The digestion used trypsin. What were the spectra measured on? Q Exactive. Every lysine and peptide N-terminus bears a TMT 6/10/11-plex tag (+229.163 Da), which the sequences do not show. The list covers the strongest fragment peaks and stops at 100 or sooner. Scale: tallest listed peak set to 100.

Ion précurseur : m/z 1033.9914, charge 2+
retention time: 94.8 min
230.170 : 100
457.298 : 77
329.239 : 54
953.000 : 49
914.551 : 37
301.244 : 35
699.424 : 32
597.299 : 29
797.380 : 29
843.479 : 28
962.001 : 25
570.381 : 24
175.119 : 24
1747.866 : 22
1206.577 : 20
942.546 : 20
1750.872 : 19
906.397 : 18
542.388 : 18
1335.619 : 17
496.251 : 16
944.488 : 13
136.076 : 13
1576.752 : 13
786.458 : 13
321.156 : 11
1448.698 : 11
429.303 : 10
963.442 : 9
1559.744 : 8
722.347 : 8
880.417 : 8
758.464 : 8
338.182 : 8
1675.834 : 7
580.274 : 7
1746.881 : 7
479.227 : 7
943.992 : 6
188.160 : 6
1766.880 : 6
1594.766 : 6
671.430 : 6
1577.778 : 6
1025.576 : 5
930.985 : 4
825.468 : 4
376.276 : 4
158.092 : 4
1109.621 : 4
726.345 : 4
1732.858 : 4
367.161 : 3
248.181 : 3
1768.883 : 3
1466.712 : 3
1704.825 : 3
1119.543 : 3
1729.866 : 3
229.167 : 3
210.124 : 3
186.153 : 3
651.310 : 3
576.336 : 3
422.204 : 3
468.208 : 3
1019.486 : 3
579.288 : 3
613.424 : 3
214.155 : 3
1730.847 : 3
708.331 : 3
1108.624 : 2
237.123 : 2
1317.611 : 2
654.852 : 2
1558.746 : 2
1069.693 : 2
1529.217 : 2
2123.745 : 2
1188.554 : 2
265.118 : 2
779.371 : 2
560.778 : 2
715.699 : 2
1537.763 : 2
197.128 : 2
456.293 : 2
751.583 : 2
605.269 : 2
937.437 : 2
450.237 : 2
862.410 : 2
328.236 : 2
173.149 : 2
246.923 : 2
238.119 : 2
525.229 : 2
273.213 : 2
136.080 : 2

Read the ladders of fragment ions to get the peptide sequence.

Precursor m/z = 1033.9914, charge = 2+, neutral mass = 2065.968 Da.

Here is the y series, read from the C-terminus and starting from water plus a proton (19.018):
y1 175.119: +156.101 = R
y2 338.182: +163.063 = Y
y4 496.251: +158.069 = tentatively A + S, or G + T, order unknown
y5 597.299: +101.048 = T
y6 726.345: +129.046 = E
y7 797.380: +71.035 = A
Taking the last y ion from MH+ leaves 1269.60 = a gap of unknown composition

From the N-terminus, the b series, with one proton (1.007) as its origin:
b1 329.239: +328.232 = V with the terminal +229.16
b2 457.298: +128.059 = Q
b3 570.381: +113.083 = L/I
b4 699.424: +129.043 = E
b5 786.458: +87.034 = S
b6 843.479: +57.021 = G
b7 942.546: +99.067 = V

Given the precursor mass, the b ion at 942.546 and the y ion at 797.380 break bonds that are 328.06 apart: a gap of unknown composition

Sequence with mass gaps: VQLESGV[328.06]AET[158.069]YR. Any L could be I.

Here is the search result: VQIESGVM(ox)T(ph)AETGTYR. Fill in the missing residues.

328.06: M(ox)T(ph), 328.049 by calculation
158.069: GT, 158.069 by calculation
Total: 2065.959 Da calculated, 2065.968 Da from the precursor.

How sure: 99%
Peak annotations:
175.12	y1 +R
338.18	y2 +Y
496.25	y4 +GT
597.30	y5 +T
726.35	y6 +E
797.38	y7 +A
329.24	b1 +V
457.30	b2 +Q
570.38	b3 +I
699.42	b4 +E
786.46	b5 +S
843.48	b6 +G
942.55	b7 +V
158.09	y1-NH3
321.16	y2-NH3
422.20	y3-NH3
479.23	y4-NH3
579.29	y5-H2O
580.27	y5-NH3
708.33	y6-H2O
779.37	y7-H2O
880.42	y8-H3PO4
825.47	b6-H2O
1025.58	b8-CH4SO
301.24	a1
429.30	a2
542.39	a3
671.43	a4
758.46	a5
914.55	a7
237.12	TY-CO internal
265.12	TY internal
136.08	imm. Y
230.17	cleaved tag